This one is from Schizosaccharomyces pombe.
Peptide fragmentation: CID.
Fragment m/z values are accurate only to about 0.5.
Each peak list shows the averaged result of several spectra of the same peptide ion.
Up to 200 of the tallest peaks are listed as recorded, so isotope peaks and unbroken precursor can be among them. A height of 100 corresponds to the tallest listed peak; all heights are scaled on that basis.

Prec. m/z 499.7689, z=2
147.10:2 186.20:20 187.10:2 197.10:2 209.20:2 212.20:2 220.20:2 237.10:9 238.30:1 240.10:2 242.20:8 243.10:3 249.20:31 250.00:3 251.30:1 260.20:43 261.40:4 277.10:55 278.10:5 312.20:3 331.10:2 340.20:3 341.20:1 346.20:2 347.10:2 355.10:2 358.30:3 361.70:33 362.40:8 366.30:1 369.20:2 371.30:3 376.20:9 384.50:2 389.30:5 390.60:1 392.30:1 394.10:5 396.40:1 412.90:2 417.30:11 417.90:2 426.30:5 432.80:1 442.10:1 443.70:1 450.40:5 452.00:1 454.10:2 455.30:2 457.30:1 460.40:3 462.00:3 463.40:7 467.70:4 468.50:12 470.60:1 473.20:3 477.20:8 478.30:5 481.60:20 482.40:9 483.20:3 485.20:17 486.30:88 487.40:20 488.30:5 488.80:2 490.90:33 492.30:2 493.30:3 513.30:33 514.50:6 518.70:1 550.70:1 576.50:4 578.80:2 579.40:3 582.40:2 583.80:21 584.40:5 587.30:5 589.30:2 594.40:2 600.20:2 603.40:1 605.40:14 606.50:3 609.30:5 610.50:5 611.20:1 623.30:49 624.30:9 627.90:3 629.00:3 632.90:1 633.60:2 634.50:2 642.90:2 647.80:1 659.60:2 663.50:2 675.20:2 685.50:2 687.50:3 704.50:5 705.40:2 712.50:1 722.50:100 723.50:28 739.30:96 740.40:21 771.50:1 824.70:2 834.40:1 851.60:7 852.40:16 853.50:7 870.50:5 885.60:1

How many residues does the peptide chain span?
8 amino acid residues.

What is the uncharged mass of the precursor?
997.523 Da, where the mass equals 2 times (m/z − 1.00728).

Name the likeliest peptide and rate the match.
FEVHPELK
Reliability: high

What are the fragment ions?
- 147.10: y1
- 242.20: y2-H2O
- 249.20: a2
- 260.20: y2
- 277.10: b2
- 361.70: y6²⁺
- 371.30: y3-H2O
- 376.20: b3
- 389.30: y3
- 417.30: y7-H2O²⁺
- 486.30: y4
- 487.40: y4 isotope
- 490.90: parent-H2O²⁺
- 513.30: b4
- 605.40: y5-H2O
- 606.50: y5-H2O isotope
- 623.30: y5
- 624.30: y5 isotope
- 704.50: y6-H2O
- 722.50: y6
- 723.50: y6 isotope
- 739.30: b6
- 740.40: b6 isotope
- 852.40: b7
- 853.50: b7 isotope

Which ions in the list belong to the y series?
y1, y2, y3, y4, y5 and y6.

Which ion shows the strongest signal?
m/z 722.50 is assigned as y6, that is, the last 6 residues (VHPELK), charge 1+.

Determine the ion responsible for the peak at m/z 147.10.
The ion y1 gives the peak at m/z 147.10; it corresponds to the last residue (K), charge 1+.